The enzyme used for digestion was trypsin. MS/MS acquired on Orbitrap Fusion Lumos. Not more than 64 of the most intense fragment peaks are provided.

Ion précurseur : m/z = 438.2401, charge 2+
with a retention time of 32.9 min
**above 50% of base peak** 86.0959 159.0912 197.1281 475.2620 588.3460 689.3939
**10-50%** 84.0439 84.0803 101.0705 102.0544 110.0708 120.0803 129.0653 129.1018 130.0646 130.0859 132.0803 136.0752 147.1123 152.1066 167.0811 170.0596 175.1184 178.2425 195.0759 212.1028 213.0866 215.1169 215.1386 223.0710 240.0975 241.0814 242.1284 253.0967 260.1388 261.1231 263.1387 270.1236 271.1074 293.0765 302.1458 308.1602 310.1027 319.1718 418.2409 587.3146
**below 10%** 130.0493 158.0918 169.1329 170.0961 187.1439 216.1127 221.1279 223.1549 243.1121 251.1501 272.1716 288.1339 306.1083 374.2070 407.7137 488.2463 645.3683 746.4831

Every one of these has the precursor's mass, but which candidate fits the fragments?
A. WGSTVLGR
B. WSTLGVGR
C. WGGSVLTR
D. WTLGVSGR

The answer is WTLGVSGR, option D. b and y ions matched to peaks: 2 for A, 3 for B, 2 for C and 7 for D.

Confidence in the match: almost certain
Peak assignments: 175.1184 [y1]; 319.1718 [y3]; 418.2409 [y4]; 475.2620 [y5]; 588.3460 [y6]; 689.3939 [y7]; 288.1339 [b2]; 158.0918 [y1-NH3]; 215.1169 [y2-NH3]; 302.1458 [y3-NH3]; 270.1236 [b2-H2O]; 260.1388 [a2]; 86.0959 [immonium L/I]; 159.0912 [immonium W]